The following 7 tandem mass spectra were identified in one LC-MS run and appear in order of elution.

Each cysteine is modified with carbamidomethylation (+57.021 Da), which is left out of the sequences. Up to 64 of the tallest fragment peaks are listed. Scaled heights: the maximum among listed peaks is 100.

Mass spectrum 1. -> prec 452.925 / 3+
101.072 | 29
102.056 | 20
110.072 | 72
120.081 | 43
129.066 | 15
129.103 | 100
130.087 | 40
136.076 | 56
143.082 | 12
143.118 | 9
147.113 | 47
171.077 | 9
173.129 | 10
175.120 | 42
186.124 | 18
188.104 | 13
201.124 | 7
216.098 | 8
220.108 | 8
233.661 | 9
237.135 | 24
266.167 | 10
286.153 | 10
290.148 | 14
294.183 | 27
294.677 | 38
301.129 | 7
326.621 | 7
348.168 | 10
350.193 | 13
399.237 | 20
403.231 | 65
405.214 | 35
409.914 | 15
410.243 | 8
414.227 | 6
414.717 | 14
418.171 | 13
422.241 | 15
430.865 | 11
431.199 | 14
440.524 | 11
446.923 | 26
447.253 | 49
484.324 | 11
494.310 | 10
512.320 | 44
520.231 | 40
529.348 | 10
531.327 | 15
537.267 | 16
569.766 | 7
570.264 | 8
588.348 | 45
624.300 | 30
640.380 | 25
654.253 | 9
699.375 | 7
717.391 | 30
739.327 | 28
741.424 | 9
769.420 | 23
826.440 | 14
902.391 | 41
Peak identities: y(1) = 175.12, y(2) = 290.15, y(3) = 403.23, y(4) = 531.33, y(4)²⁺ = 266.17, y(5) = 588.35, y(5)²⁺ = 294.68, y(6) = 717.39, y(10)³⁺ = 409.91, b(2) = 286.15, b(3) = 399.24, b(4) = 512.32, b(5) = 640.38, b(6) = 769.42, b(7) = 826.44, y(6)-H2O = 699.38, y(6)-H2O²⁺ = 350.19, y(7)-H2O²⁺ = 414.23, y(7)-NH3²⁺ = 414.72, b(4)-H2O = 494.31, b(7)-NH3²⁺ = 405.21, a(1) = 102.06, a(4) = 484.32, a(6) = 741.42, prec-H2O³⁺ = 446.92, prec-NH3³⁺ = 447.25, immonium Q = 101.07
Best hit: ERLIQEGKLDR
Confidence in the match: firm, 99%
Other possibilities: none
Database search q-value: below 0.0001; Observed mass: 1355.753 Da

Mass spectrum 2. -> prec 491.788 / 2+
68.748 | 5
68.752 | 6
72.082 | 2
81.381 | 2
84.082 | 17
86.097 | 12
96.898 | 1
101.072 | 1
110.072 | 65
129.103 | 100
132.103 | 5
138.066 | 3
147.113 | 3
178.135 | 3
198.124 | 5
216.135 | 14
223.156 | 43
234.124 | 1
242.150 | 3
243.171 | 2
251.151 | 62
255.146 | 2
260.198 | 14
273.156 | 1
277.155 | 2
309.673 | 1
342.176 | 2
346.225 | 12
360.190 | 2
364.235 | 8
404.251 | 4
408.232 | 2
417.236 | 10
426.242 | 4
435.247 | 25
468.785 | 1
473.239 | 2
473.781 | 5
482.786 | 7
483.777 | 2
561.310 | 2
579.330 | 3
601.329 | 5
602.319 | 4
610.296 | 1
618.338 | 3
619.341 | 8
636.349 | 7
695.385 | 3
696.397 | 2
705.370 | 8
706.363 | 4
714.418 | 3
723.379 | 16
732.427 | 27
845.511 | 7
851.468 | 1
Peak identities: y(1) = 132.10, y(2) = 260.20, y(4) = 404.25, y(6) = 619.34, y(7) = 732.43, y(8) = 845.51, b(2) = 251.15, b(3) = 364.24, b(5) = 579.33, b(6) = 636.35, b(7) = 723.38, b(8) = 851.47, b(8)²⁺ = 426.24, y(2)-NH3 = 243.17, y(6)-H2O = 601.33, y(6)-NH3 = 602.32, y(7)-H2O = 714.42, b(3)-H2O = 346.23, b(6)-H2O = 618.34, b(6)-H2O²⁺ = 309.67, b(7)-H2O = 705.37, b(8)-H2O²⁺ = 417.24, a(2) = 223.16, a(7) = 695.39, prec-H2O²⁺ = 482.79, internal SK-H2O = 198.12, internal SK = 216.14, internal LQ = 242.15, internal GSK-H2O = 255.15, internal GSK = 273.16, internal SGSK = 360.19, immonium K-NH3 = 84.08, immonium L/I = 86.10, immonium Q = 101.07, immonium H = 110.07
Best hit: HLLQSGSKL
Confidence in the match: firm, 99%
Other possibilities: none
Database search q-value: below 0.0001; Observed mass: 981.561 Da

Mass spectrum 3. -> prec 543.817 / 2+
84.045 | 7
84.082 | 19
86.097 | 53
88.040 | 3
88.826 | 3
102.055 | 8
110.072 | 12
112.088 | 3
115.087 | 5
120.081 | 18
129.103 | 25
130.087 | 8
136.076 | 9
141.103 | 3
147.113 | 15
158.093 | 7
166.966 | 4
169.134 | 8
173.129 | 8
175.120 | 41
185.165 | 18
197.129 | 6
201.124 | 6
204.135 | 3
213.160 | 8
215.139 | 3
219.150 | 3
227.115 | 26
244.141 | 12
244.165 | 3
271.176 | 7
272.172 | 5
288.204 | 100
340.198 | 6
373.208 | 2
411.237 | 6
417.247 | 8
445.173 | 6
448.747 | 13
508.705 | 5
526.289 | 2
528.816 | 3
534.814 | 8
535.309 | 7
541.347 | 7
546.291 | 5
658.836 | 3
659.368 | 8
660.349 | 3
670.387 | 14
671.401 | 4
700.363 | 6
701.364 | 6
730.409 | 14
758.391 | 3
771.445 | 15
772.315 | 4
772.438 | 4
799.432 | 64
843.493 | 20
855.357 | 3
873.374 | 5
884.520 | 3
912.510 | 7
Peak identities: y(1) = 175.12, y(2) = 288.20, y(3) = 417.25, y(4) = 546.29, y(5) = 659.37, y(6) = 730.41, y(7) = 843.49, b(2) = 244.14, b(5) = 541.35, b(5)²⁺ = 271.18, b(6) = 670.39, b(7) = 799.43, b(8) = 912.51, y(1)-NH3 = 158.09, b(2)-NH3 = 227.12, b(3)-NH3 = 340.20, b(4)-NH3 = 411.24, a(8) = 884.52, prec-H2O²⁺ = 534.81, prec-NH3²⁺ = 535.31, immonium E-H2O = 84.05, immonium L/I = 86.10, immonium E = 102.06, immonium R-NH3 = 112.09
Best hit: SRIAIEEIR
Confidence in the match: firm, 99%
Other possibilities: none
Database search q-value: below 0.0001; Observed mass: 1085.619 Da

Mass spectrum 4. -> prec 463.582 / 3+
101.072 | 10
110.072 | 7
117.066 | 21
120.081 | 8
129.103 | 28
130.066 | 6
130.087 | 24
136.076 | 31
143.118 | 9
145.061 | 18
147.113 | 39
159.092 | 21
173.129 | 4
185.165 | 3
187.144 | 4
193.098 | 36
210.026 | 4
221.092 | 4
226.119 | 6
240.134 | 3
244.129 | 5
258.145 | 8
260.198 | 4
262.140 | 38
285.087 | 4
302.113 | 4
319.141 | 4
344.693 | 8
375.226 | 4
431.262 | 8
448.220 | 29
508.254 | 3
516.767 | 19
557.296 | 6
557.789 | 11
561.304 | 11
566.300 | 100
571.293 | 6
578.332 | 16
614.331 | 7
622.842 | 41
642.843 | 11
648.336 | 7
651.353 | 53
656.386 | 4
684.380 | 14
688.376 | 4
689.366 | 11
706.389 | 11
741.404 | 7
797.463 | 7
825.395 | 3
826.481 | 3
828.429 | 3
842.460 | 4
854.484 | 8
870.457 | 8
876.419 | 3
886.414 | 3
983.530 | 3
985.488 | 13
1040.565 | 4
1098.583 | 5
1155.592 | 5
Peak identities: y(1) = 147.11, y(2) = 262.14, y(3) = 448.22, y(4) = 561.30, y(5) = 648.34, y(7) = 876.42, y(8)²⁺ = 516.77, y(9)²⁺ = 566.30, y(10)²⁺ = 622.84, y(11)²⁺ = 651.35, b(2) = 145.06, b(3) = 258.15, b(7) = 741.40, b(8) = 828.43, y(1)-H2O = 129.10, y(1)-NH3 = 130.09, y(2)-H2O = 244.13, y(8)-NH3²⁺ = 508.25, y(9)-H2O²⁺ = 557.30, y(9)-NH3²⁺ = 557.79, y(10)-NH3²⁺ = 614.33, y(11)-NH3²⁺ = 642.84, b(3)-H2O = 240.13, a(2) = 117.07, internal WD = 302.11, immonium W = 159.09
Best hit: SGIVRNNSLWDK
Confidence in the match: firm, 99%
Other possibilities: none
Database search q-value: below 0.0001; Observed mass: 1387.724 Da

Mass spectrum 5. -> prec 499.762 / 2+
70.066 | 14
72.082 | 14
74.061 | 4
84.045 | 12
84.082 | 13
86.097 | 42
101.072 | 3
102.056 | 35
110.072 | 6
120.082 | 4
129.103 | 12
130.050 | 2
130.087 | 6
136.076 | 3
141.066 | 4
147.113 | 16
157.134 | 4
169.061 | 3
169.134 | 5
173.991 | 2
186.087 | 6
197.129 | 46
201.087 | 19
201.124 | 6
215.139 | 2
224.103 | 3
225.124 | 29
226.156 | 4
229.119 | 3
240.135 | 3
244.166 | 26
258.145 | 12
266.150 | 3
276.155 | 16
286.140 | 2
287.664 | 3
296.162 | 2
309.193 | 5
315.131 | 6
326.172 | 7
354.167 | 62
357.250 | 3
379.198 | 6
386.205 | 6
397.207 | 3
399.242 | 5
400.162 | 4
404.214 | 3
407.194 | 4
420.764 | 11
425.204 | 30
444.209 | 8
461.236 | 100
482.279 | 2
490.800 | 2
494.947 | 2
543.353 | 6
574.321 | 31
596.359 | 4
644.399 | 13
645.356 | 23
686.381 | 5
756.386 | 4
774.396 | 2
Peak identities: y(1) = 147.11, y(2) = 276.16, y(3) = 404.21, y(4) = 461.24, y(5) = 574.32, y(5)²⁺ = 287.66, y(6) = 645.36, y(7) = 774.40, b(2) = 225.12, b(3) = 354.17, b(4) = 425.20, y(1)-H2O = 129.10, y(1)-NH3 = 130.09, y(2)-H2O = 258.15, y(3)-H2O = 386.21, y(4)-NH3 = 444.21, y(7)-H2O = 756.39, b(4)-H2O = 407.19, a(1) = 84.05, a(2) = 197.13, a(3) = 326.17, a(4) = 397.21, internal GQ = 186.09, internal EA = 201.09, internal GQE = 315.13, immonium K-NH3 = 84.08, immonium L/I = 86.10, immonium Q = 101.07, immonium E = 102.06
Best hit: (-17.03)-QLEALGQEK
Confidence in the match: firm, 99%
Other possibilities: none
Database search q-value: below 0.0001; Observed mass: 997.509 Da

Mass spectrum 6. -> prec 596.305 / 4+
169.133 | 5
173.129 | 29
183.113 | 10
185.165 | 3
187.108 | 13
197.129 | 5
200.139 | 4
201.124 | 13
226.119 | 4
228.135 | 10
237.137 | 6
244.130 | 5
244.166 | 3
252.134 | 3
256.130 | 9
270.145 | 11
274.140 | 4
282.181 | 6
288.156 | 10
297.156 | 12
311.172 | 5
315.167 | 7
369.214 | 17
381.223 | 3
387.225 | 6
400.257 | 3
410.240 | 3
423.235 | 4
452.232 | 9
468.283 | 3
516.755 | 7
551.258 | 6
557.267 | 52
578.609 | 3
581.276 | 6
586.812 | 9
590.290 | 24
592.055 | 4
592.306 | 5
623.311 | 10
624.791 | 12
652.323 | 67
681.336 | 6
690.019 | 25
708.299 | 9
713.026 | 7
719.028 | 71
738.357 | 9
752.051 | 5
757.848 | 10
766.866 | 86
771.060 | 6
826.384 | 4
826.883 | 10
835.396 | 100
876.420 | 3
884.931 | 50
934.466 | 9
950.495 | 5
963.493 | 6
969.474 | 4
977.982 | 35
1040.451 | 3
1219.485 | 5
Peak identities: y(8)²⁺ = 452.23, y(9)²⁺ = 516.76, y(10)²⁺ = 581.28, y(11)²⁺ = 624.79, y(12)²⁺ = 681.34, y(13)²⁺ = 738.36, y(14)²⁺ = 766.87, y(15)²⁺ = 835.40, y(15)³⁺ = 557.27, y(16)²⁺ = 884.93, y(16)³⁺ = 590.29, y(17)²⁺ = 934.47, y(17)³⁺ = 623.31, y(18)²⁺ = 977.98, y(18)³⁺ = 652.32, y(19)³⁺ = 690.02, y(20)³⁺ = 719.03, y(21)³⁺ = 752.05, y(22)³⁺ = 771.06, b(3) = 228.14, b(4) = 315.17, y(15)-H2O²⁺ = 826.38, y(15)-NH3²⁺ = 826.88, y(16)-NH3²⁺ = 876.42, y(18)-NH3²⁺ = 969.47, b(4)-H2O = 297.16, b(5)-H2O = 410.24, a(3) = 200.14, internal SI-CO = 173.13, internal SI-H2O = 183.11, internal VS = 187.11, internal SI = 201.12, internal GVS-H2O = 226.12, internal VH = 237.14, internal GVS = 244.13, internal SIS-H2O = 270.15, internal SIS = 288.16, internal VSIS = 387.23, internal SVVH = 423.24
Best hit: AGVSISVVHGNLSEEAANQMRGR
Confidence in the match: firm, 99%
Other possibilities: none
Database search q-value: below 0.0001; Observed mass: 2381.191 Da

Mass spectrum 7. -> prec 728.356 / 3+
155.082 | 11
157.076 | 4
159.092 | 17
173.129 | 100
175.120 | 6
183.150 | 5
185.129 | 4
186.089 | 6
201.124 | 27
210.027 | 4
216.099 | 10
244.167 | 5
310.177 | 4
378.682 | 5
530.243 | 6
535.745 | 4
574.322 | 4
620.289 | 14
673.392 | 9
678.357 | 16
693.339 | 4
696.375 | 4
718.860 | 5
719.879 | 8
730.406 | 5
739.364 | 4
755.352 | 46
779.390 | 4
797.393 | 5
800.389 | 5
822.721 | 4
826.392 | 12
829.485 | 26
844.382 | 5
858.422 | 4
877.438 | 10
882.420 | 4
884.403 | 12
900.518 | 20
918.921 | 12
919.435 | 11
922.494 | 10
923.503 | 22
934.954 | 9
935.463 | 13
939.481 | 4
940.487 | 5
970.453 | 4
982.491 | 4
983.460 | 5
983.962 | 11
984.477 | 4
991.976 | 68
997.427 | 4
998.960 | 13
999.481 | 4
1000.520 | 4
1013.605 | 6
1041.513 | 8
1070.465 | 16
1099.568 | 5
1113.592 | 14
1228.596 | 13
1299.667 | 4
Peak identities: y(4) = 530.24, y(6) = 755.35, y(7) = 884.40, y(8) = 1070.47, y(8)²⁺ = 535.75, y(14)²⁺ = 877.44, y(15)²⁺ = 934.95, y(16)²⁺ = 991.98, y(17)²⁺ = 1041.51, b(2) = 201.12, b(9) = 1000.52, b(10) = 1113.59, b(11) = 1299.67, b(8)-NH3 = 882.42, b(9)-H2O = 982.49, a(2) = 173.13, immonium W = 159.09, y(15)²⁺+i = 935.46
Best hit: TVNDELRATIWEPQHMDK
Confidence in the match: firm, 99%
Other possibilities: none
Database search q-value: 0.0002; Observed mass: 2182.046 Da

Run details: Sample organism: Mus musculus. The sample: material: primary hepatocytes; genotype: liver-specific Cluh knockout. Protein cleavage by trypsin. Acquisition: HCD on Q Exactive.